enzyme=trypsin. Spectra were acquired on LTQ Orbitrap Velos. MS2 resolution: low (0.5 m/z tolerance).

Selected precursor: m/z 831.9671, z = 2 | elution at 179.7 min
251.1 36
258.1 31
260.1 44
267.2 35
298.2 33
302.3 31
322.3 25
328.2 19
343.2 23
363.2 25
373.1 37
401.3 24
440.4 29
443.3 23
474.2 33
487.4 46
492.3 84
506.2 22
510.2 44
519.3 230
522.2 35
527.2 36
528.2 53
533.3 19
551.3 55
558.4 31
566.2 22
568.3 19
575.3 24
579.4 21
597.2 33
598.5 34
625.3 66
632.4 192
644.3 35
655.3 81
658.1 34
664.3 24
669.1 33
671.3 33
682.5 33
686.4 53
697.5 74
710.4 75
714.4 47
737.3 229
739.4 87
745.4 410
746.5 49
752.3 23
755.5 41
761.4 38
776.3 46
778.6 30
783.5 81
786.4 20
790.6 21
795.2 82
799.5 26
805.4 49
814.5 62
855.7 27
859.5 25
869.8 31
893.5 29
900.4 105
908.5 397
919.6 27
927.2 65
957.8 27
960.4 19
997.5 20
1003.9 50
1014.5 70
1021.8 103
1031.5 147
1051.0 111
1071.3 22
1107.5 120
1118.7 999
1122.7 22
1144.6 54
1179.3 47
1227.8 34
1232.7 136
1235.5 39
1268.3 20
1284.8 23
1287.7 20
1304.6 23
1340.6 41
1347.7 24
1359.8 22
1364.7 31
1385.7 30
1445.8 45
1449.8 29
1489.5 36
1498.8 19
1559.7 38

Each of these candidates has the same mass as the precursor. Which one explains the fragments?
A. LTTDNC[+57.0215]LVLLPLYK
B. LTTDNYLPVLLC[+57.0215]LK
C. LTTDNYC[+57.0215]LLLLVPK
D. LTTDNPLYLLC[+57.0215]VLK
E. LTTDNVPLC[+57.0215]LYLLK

It's D: LTTDNPLYLLC[+57.0215]VLK.

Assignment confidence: 99%
Ions assigned:
260.1 → y2
298.2 → b3-18
519.3 → y4
527.2 → b5-18
528.2 → b5-17
625.3 → b6-17
632.4 → y5
737.3 → b7-18
745.4 → y6
746.5 → y6 iso1
755.5 → b7
900.4 → b8-18
908.5 → y7
1014.5 → b9-17
1021.8 → y8
1031.5 → b9
1118.7 → y9
1144.6 → b10
1232.7 → y10
1287.7 → b11-17
1304.6 → b11
1347.7 → y11
1385.7 → b12-18
1498.8 → b13-18